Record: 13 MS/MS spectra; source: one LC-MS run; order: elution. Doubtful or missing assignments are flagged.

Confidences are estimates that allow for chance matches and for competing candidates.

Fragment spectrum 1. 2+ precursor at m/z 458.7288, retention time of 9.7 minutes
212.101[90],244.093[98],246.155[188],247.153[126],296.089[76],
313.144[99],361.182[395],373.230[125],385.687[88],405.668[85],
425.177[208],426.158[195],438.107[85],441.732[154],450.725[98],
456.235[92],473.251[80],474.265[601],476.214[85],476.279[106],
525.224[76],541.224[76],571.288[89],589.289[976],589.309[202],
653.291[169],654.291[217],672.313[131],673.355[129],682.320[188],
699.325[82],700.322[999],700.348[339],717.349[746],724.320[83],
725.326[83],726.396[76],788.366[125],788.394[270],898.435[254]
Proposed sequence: no reliable match

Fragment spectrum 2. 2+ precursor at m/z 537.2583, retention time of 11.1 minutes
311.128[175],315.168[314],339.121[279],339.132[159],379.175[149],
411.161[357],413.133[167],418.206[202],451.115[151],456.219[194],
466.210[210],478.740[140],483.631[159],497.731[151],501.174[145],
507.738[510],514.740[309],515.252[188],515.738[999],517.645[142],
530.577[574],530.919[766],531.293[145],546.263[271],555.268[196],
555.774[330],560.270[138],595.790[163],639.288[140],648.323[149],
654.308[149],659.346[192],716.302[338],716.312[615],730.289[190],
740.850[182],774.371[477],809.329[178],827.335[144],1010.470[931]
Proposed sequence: no reliable match

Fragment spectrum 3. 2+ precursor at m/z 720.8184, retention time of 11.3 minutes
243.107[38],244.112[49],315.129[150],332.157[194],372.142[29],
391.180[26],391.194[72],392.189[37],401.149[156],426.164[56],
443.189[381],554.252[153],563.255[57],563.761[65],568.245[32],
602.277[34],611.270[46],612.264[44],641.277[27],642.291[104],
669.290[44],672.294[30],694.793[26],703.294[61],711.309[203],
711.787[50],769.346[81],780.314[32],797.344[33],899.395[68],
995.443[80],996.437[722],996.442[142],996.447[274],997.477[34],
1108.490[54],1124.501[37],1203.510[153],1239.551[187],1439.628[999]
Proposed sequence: no confident match
A peptide near this m/z would explain some peaks: AENQPEQSYSER [z=2] - 315.129 b3, 391.194 y3, 443.189 b4, 769.346 y6, 797.344 b7, 995.443 y8

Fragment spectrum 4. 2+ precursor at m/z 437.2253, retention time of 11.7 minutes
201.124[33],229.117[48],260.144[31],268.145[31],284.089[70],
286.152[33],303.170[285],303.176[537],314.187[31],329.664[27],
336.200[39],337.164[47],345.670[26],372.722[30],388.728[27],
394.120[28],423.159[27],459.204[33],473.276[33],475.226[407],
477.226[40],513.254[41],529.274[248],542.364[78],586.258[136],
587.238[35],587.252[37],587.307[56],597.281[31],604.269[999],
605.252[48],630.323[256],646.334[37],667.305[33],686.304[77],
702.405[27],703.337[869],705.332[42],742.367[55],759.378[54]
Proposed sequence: GIVEGDQR, probability 0.90
Ions assigned: 604.269 y5, 703.337 y6, 303.176 y2, 475.226 y4, 586.258 y5-H2O, 686.304 y6-NH3, 229.117 int(VE), 587.238 y5-NH3, 201.124 int(VE-CO), 286.152 y2-NH3

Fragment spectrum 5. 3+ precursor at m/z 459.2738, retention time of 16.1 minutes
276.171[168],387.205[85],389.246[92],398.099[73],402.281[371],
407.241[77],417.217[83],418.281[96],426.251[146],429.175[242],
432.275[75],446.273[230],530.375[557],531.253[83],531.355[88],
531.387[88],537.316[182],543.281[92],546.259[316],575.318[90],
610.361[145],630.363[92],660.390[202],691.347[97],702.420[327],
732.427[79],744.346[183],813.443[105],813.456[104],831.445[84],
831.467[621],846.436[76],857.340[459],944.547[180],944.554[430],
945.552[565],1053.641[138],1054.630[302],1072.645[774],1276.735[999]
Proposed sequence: unassigned

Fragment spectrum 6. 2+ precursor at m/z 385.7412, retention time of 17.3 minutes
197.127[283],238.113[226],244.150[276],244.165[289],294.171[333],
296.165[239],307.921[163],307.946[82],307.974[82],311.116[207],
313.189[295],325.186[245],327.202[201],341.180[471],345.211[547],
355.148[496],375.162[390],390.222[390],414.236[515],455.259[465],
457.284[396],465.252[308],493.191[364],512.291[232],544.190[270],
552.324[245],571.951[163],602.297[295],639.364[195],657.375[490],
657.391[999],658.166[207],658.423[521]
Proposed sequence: LAQITPK, probability 0.55
Ions assigned: 657.391 y6, 345.211 y3, 414.236 int(AQIT), 313.189 b3, 244.165 y2, 296.165 b3-NH3, 327.202 y3-H2O

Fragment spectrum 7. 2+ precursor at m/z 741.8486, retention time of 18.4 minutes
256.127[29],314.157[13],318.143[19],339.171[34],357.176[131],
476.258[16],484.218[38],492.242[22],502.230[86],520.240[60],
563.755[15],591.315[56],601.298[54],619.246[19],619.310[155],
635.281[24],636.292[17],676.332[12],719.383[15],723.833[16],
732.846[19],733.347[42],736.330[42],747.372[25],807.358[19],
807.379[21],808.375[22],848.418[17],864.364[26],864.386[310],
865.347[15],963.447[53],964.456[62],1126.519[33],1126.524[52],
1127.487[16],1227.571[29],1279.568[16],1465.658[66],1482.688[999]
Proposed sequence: not identified

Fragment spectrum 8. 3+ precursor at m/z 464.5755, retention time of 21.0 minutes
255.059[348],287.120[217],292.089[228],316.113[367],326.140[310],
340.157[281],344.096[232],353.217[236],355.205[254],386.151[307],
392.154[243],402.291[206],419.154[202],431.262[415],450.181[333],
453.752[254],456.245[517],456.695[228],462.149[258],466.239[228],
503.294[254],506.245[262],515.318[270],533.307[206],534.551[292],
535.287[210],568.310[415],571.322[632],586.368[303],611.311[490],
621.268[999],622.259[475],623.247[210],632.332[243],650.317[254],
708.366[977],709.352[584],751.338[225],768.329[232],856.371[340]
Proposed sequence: no confident match

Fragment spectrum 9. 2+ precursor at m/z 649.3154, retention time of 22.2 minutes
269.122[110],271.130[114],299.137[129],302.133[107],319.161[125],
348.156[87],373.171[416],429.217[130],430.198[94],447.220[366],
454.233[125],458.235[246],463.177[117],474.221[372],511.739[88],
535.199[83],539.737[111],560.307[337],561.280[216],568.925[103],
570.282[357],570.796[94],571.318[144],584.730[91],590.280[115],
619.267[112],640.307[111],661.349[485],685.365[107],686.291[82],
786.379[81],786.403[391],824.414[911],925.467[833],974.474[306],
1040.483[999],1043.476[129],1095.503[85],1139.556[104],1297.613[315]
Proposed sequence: unassigned

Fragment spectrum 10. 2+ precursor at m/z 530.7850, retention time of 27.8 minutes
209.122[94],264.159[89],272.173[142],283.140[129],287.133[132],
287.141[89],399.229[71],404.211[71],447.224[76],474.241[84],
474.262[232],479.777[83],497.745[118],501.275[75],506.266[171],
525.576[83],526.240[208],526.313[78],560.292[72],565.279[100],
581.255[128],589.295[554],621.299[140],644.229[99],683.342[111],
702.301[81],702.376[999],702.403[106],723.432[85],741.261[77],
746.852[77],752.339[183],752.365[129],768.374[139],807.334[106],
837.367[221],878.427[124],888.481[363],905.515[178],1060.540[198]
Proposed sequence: ATSVLDVAER, probability 0.90
Ions assigned: 702.376 y6, 589.295 y5, 888.481 y8, 474.262 y4, 287.133 y2-NH3

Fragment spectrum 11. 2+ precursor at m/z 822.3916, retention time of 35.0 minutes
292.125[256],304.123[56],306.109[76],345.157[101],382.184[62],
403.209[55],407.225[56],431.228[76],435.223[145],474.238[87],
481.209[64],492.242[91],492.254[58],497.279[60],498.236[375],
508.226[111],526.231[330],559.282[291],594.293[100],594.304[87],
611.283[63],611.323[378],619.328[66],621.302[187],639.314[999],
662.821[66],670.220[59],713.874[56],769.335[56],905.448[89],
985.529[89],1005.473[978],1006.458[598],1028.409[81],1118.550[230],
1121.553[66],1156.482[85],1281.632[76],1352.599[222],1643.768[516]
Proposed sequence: no reliable match

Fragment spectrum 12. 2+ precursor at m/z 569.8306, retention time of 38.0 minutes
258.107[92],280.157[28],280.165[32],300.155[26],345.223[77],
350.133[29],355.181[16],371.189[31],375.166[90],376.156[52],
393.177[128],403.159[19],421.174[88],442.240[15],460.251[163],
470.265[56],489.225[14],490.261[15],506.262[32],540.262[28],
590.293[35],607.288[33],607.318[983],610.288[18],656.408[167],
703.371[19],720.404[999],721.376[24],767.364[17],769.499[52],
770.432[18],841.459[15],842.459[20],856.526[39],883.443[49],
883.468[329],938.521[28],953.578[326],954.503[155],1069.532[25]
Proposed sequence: GQPSLPLSLAR, probability 0.80
Ions assigned: 953.578 y9, 656.408 y6, 769.499 y7, 856.526 y8
Further peaks fit a co-eluting peptide: ADAYIFDAVR [z=2] - 258.107 b3, 345.223 y3, 421.174 b4, 460.251 y4, 607.318 y5, 720.404 y6, 883.468 y7, 954.503 y8, 1069.532 y9

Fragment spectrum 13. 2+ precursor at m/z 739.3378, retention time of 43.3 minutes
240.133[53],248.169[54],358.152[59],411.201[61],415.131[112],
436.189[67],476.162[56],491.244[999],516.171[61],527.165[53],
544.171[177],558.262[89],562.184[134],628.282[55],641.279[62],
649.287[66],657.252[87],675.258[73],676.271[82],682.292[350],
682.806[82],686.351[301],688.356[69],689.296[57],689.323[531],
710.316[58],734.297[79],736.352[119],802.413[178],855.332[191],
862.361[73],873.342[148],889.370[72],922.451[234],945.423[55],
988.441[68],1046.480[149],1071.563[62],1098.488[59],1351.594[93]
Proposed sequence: unidentified

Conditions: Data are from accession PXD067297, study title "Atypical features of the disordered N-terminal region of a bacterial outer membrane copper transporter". Source species: Caulobacter vibrioides NA1000. Experimental condition: strain: NA1000; medium: PYE. The protein sample was treated with trypsin for digestion. Acquisition was done on timsTOF Pro.